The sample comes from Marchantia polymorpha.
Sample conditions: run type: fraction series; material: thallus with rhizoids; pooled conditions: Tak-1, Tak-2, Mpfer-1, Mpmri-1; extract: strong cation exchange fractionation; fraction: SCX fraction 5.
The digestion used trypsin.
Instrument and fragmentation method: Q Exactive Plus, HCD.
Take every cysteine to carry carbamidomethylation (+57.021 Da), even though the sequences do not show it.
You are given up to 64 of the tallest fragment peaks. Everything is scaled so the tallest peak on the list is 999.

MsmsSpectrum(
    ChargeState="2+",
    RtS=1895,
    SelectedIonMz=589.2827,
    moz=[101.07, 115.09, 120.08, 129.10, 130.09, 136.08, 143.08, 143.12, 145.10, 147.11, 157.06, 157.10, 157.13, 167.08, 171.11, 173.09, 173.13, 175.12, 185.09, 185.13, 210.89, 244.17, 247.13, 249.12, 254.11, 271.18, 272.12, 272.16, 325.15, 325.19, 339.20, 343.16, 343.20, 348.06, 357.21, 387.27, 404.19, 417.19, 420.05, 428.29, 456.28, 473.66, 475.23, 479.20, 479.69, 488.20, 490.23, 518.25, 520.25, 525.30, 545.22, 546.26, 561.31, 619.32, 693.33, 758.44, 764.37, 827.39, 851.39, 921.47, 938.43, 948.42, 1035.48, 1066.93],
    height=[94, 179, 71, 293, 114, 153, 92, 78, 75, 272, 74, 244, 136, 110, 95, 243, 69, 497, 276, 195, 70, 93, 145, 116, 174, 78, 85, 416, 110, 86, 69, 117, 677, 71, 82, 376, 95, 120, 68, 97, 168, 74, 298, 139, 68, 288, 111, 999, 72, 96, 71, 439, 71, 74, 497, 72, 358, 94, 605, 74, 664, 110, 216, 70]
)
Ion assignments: 115.09 -> a2, 120.08 -> Imm-F, 143.08 -> b2, 157.10 -> int PS-28, 167.08 -> int PS-18, 175.12 -> y1, 185.09 -> int PS, 254.11 -> int PSS-18, 272.12 -> int PSS, 343.16 -> int APSS, 404.19 -> y3, 417.19 -> y8-18^2+, 475.23 -> y4, 490.23 -> int PSSAF, 518.25 -> y10^2+, 546.26 -> y5, 693.33 -> y6, 764.37 -> y7, 851.39 -> y8, 938.43 -> y9, 1035.48 -> y10
Rank 1: AAPSSAFAANDR
Certainty: firm
Lower-ranked matches: none found
Modified residues: none; Monoisotopic mass: 1176.5523 Da; Precursor error: -1.3 ppm; Cleavages seen: 9 of 11; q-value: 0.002; Measured neutral mass: 1176.551 Da; Termini: one end was not made by the enzyme